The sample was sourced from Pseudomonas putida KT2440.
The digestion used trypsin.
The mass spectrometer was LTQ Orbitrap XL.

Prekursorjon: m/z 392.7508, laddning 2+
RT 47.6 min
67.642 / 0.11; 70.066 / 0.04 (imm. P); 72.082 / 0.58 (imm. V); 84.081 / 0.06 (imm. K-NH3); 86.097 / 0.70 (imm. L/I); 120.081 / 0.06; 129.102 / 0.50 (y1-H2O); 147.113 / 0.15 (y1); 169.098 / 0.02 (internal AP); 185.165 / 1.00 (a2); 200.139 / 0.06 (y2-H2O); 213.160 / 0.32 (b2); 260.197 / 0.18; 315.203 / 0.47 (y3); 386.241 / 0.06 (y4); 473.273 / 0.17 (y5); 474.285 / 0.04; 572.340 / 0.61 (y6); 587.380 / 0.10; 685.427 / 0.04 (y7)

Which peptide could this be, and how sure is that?
VIVSAPAK [0.99]

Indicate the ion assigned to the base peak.
Assignment for m/z 185.165: a2, i.e. the first 2 residues (VI), charge 1+, minus CO.

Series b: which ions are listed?
b2.